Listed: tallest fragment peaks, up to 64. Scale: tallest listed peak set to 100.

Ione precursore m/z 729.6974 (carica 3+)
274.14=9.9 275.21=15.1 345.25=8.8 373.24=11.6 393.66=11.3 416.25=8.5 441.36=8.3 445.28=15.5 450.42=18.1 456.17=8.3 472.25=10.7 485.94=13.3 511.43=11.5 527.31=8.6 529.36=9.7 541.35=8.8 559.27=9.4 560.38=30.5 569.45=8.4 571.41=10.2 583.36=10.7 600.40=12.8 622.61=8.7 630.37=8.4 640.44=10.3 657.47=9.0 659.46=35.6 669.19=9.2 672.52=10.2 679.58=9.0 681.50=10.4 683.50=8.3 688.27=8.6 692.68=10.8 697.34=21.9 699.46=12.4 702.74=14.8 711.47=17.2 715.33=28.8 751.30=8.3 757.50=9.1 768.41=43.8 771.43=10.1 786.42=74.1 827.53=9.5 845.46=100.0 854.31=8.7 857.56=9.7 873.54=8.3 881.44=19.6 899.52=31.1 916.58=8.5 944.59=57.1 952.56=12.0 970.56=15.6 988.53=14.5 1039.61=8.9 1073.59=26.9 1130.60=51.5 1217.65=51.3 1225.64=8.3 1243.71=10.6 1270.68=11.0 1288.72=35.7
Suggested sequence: QLETGADAIASGEVDAVDAVGAK
Probability: 99%
PTMs: none
Formula: C91H151N25O37
Monoisotopic mass: 2186.0703 Da
Precursor mass error: +0.0 ppm
Precursor neutral mass: 2186.070 Da
Order not shown by the fragments: Q1-T4, G5-A6, D15-A16, A19-V20, G21-K23
Explained peaks:
275.21 y3
445.28 y5
472.25 b4
529.36 b5 or b11 2+
560.38 y6
583.36 b6-NH3
600.40 b6
622.61 b13 2+
659.46 y7
697.34 b7-H2O
715.33 b7
768.41 b8-H2O
786.42 b8
827.53 y9-H2O
845.46 y9
899.52 b9
944.59 y10
952.56 b10-H2O
970.56 b10
1039.61 b11-H2O
1073.59 y11
1130.60 y12
1217.65 y13
1225.64 b13-H2O
1243.71 b13
1288.72 y14

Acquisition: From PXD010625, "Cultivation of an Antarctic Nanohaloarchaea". The sample: run type: fraction series; organism: Candidatus Nanohaloarchaeum antarcticus with Halorubrum lacusprofundi (enrichment co-culture); material: cells (whole cell protein extract); extract: SDS-PAGE gel slice, in-gel trypsin digest; fraction: gel slice 95-175 kDa. Proteins were subjected to digestion with trypsin. Mass spectrometer used: Orbitrap Fusion Lumos. The fragment scans are low resolution (about ±0.5 m/z).